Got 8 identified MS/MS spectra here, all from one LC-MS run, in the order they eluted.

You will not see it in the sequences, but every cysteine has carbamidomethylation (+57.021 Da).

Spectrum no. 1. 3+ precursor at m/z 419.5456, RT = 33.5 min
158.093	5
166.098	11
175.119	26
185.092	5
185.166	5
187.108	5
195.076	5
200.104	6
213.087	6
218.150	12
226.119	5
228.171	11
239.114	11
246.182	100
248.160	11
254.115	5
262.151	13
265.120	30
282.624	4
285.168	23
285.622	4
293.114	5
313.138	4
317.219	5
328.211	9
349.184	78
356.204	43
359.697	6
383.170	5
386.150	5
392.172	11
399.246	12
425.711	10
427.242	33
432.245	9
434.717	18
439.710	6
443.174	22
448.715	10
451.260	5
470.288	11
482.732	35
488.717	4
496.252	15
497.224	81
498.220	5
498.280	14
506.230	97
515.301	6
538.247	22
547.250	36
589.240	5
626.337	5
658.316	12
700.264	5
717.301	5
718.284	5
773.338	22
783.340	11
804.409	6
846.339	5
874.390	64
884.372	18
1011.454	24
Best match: HTDRDTGLDVK, probability 99%
Modifications: none
Chemical formula: C51H85N17O20
Precursor error: -0.6 ppm
Neutral mass: 1255.615 Da
Order not fixed by the main ion series: H1-T2, D3-D5, T6-G7, V10-K11
Peak identities:
- y2, 246.18
- b9++, 506.23
- b9-H2O++, 497.22
- b10-NH3++, 547.25
- b9, 1011.45
- y2-H2O, 228.17
- b7, 783.34
- b2, 239.11
- b7++, 392.17
- b8++, 448.72
- b8-H2O++, 439.71
- b7-H2O++, 383.17
- b5++, 313.14

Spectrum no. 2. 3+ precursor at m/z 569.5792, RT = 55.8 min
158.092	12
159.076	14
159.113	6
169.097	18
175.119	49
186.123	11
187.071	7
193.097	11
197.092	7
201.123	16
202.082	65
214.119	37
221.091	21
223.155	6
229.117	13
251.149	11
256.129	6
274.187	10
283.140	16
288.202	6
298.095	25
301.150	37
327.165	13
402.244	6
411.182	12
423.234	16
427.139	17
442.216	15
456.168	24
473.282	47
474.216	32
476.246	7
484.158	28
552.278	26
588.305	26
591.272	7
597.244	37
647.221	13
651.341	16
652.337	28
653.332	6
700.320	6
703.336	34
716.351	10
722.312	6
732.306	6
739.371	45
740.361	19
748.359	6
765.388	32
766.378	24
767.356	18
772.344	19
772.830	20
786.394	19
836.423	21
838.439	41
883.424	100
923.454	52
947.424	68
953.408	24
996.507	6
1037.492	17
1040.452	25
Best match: YGECHLPM(+15.99)DDAQVR, probability 99%
Modifications: oxidation on M8
Chemical formula: C70H107N21O25S2
Precursor error: -1.8 ppm
Neutral mass: 1705.716 Da
Order not fixed by the main ion series: Y1-G2, E3-H5, P7-M8
Peak identities:
- y8-CH4SO, 883.42
- y8, 947.42
- y1, 175.12
- y4, 473.28
- y6, 703.34
- y8++, 474.22
- int(GECH), 484.16
- y5, 588.31
- b2, 221.09
- int(ECH), 427.14
- y8-CH4SO++, 442.22
- b5, 647.22
- y1-NH3, 158.09
- int(CHL), 411.18
- a2, 193.10
- y2, 274.19
- y9-CH4SO, 996.51
- y3, 402.24
Likely co-fragmented peptide: VNSANVEFTR, charge 2, m/z 568.79; its peaks: b2 214.12, b3 301.15, y3 423.23, y4 552.28, y5 651.34, y6 765.39, y7 836.42, y8 923.45, y9 1037.49

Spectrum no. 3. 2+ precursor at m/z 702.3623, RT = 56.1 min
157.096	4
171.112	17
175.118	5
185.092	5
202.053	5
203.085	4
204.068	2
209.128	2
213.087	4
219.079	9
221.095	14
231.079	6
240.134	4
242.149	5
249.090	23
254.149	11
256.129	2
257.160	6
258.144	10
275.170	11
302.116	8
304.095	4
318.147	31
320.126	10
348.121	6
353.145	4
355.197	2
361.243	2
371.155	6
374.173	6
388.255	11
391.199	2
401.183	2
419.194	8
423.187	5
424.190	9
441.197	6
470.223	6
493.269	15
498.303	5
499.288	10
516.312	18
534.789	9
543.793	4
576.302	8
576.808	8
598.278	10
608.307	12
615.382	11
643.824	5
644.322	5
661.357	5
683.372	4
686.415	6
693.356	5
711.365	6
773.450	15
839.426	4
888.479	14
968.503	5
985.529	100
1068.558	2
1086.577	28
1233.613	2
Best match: VAM(+15.99)TPDSAVQLQK, probability 99%
Modifications: oxidation on M3
Chemical formula: C59H102N16O21S
Precursor error: -1.8 ppm
Neutral mass: 1402.710 Da
Order not fixed by the main ion series: V1-A2, Q12-K13
Peak identities:
- y9, 985.53
- b3, 318.15
- y10, 1086.58
- int(M(+15.99)T), 249.09
- y4, 516.31
- b2, 171.11
- y7, 773.45
- y9++, 493.27
- int(M(+15.99)T-CO), 221.10
- y8, 888.48
- y11-H2O++, 608.31
- y3, 388.26
- y5, 615.38
- b3-CH4SO, 254.15
- y2, 275.17
- y2-NH3, 258.14
- int(PDSAVQ), 598.28
- int(AM(+15.99)T), 320.13
- y4-NH3, 499.29
- y10-H2O++, 534.79
- int(AM(+15.99)), 219.08
- int(AM(+15.99)T-H2O), 302.12
- b4, 419.19
- int(PDSA), 371.16
- int(M(+15.99)T-H2O), 231.08
- y6, 686.42
- y2-H2O, 257.16
- int(PDSAV), 470.22
- int(QL), 242.15
- y4-H2O, 498.30
- int(PD-CO), 185.09
- y9-NH3, 968.50
- y12-NH3++, 644.32
- prec-H2O++, 693.36
- y12-H2O++, 643.82
- y10++, 543.79
- int(PD), 213.09
- b4-CH4SO, 355.20
- y11, 1233.61
- a4, 391.20
- y10-H2O, 1068.56
- b4-H2O, 401.18

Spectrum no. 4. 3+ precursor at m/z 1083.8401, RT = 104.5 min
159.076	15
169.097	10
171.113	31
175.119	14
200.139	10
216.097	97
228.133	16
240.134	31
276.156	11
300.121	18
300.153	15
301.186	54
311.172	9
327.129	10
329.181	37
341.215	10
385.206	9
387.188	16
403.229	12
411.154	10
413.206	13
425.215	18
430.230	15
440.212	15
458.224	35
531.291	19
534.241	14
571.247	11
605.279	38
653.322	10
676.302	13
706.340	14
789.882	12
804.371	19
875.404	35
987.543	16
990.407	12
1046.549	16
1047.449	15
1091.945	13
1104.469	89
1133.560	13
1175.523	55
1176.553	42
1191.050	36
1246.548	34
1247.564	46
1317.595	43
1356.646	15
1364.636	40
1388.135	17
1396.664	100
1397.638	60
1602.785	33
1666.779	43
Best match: SAGLEPSDLDYINAHGTSTM(+15.99)ADTIELGAVER, probability 90%
Modifications: oxidation on M20
Chemical formula: C136H217N37O53S
Precursor error: -4.9 ppm
Neutral mass: 3248.498 Da
Order not fixed by the main ion series: S1-A2, P6-H15, G16-D22, T23-L26, G27-A28, V29-E30
Peak identities:
- y26++, 1396.66
- b3, 216.10
- a4, 301.19
- y16, 1666.78
- b4, 329.18
- b5, 458.22
- y16-CH4SO, 1602.79
- y5, 531.29
- int(PSD), 300.12
- y26-NH3++, 1388.14
- int(GAV), 228.13
- y9, 987.54
- int(GLE), 300.15
- b5-H2O, 440.21
- b2, 159.08
- a5, 430.23
- y1, 175.12
- y3, 403.23
- int(LGAV), 341.22
- b4-H2O, 311.17

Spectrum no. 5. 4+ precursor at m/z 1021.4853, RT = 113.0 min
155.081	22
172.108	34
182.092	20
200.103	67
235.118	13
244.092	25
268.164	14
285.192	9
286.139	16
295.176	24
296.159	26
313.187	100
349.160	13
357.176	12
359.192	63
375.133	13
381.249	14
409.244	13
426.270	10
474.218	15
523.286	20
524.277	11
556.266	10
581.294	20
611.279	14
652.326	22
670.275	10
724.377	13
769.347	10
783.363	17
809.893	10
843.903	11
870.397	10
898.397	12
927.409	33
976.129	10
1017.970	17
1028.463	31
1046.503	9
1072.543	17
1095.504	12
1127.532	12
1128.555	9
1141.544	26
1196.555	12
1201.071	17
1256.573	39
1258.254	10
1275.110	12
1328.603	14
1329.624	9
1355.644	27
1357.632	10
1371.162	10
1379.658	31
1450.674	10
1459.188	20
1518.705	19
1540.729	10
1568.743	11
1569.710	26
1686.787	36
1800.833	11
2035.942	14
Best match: QAIIDGAMFGYGTPIGTHFAPHNPAYVDLTGTSAHDPDK, probability 99%
Modifications: none
Chemical formula: C183H268N48O57S
Precursor error: -3.6 ppm
Neutral mass: 4081.912 Da
Order not fixed by the main ion series: Q1-A2, D5-F9, G10-T13, P14-A20, P21-H22, P24-A25, S33-A34, P37-K39
Peak identities:
- b3, 313.19
- b2, 200.10
- y3, 359.19
- y12, 1256.57
- y16, 1686.79
- a2, 172.11
- y9, 927.41
- y26++, 1379.66
- y10, 1028.46
- y13, 1355.64
- b3-NH3, 296.16
- y11, 1141.54
- int(DGA), 244.09
- b3-H2O, 295.18
- b7-NH3, 652.33
- b6-NH3, 581.29
- b5-H2O, 523.29
- b2-H2O, 182.09
- y14, 1518.71
- b8-NH3, 783.36
- y19++, 1017.97
- int(IDG), 286.14
- y4, 474.22
- int(PIG), 268.16
- y5, 611.28
- b4-NH3, 409.24
- int(PHN), 349.16
- int(PH), 235.12
- int(DGAM), 375.13
- int(IDGA), 357.18
- y16++, 843.90
- b5-NH3, 524.28
- y30++, 1568.74
- y17, 1800.83
- y8, 870.40
- b4, 426.27
- y7, 769.35
- y26-NH3++, 1371.16
- a3, 285.19

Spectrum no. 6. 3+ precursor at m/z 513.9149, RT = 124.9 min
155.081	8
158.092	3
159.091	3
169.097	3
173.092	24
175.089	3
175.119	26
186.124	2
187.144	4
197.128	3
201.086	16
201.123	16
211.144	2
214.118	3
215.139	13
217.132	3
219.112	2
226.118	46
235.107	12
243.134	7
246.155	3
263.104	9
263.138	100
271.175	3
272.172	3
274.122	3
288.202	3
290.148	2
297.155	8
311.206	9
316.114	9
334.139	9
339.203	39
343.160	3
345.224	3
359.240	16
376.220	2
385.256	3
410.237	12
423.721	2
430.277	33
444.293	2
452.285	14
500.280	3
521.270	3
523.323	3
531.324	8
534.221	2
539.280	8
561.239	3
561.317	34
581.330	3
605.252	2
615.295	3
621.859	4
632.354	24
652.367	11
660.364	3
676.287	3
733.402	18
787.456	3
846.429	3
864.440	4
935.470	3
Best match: AEDFAAAMTAMAALR, probability 99%
Modifications: none
Chemical formula: C65H106N18O21S2
Precursor error: +0.5 ppm
Neutral mass: 1538.723 Da
Order not fixed by the main ion series: A1-E2
Peak identities:
- y5, 561.32
- y4, 430.28
- y1, 175.12
- a2, 173.09
- y6, 632.35
- y7, 733.40
- y3, 359.24
- b2, 201.09
- int(DFA), 334.14
- b3, 316.11
- y11++, 539.28
- y8, 864.44
- int(AAM), 274.12
- b7, 676.29
- y8-H2O, 846.43
- y1-NH3, 158.09
- y2-NH3, 271.18
- int(AAA), 214.12
- y2, 288.20
- y8-H2O++, 423.72
- b6, 605.25
- b5, 534.22
- int(FAA), 290.15

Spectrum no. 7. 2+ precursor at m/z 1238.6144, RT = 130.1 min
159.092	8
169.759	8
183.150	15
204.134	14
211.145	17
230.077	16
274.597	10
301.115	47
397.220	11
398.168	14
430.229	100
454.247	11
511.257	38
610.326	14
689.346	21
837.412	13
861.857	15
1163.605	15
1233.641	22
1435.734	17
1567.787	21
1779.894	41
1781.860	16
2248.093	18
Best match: NDAPLWGGVMTTAGGLVFTGTPEGK, probability 90%
Modifications: none
Chemical formula: C110H170N28O35S
Precursor error: +1.5 ppm
Neutral mass: 2475.214 Da
Order not fixed by the main ion series: N1-D2, G7-M10, A13-F18, T19-T21, P22-E23, G24-K25
Peak identities:
- y4, 430.23
- b3, 301.12
- y19, 1779.89
- b5, 511.26
- y13, 1233.64
- y7, 689.35
- y15, 1435.73
- int(PL), 211.15
- b2, 230.08
- int(PL-CO), 183.15
- b4, 398.17
- y2, 204.13
- int(PLW), 397.22
- int(PLWG), 454.25
- Imm-W, 159.09

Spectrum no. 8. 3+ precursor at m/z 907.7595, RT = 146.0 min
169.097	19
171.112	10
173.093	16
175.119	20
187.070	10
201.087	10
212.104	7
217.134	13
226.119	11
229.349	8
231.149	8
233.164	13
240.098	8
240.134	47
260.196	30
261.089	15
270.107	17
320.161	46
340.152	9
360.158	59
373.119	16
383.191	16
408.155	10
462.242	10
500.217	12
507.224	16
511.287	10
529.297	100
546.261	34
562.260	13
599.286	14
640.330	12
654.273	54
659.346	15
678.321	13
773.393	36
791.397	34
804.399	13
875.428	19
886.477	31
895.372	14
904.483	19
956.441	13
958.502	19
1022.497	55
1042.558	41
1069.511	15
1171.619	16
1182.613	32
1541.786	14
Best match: TAFIDGTPFDFMEQVFAM(+15.99)QPGDLK, probability 90%
Modifications: oxidation on M18
Chemical formula: C124H181N27O38S2
Precursor error: +2.4 ppm
Neutral mass: 2720.257 Da
Order not fixed by the main ion series: T1-A2, I4-V15, M18-Q19, P20-D22, L23-K24
Peak identities:
- y5, 529.30
- y9, 1022.50
- b3, 320.16
- y2, 260.20
- y9-CH4SO, 958.50
- y8, 875.43
- int(PGD), 270.11
- int(PGDL), 383.19
- int(PFDF), 507.22
- b2, 173.09
- y7, 804.40
- y6-NH3, 640.33
- y5-H2O, 511.29
- int(FME), 408.16
Likely co-fragmented peptide: VLEEPCDILIPAAMEGVINLANADR, charge 3, m/z 908.46; its peaks: y1 175.12, y5 546.26, y6 659.35, y7 773.39, y8 886.48, b8 956.44, y10 1042.56, b10 1182.61

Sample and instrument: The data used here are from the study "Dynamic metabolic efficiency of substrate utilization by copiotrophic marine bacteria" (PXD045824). Species listed for the study: Alteromonas macleodii and Ruegeria pomeroyi DSS-3. Sample details: strain: DSS-3; material: cells; medium: acetate. Protease used: trypsin. The spectra were recorded on Orbitrap Fusion.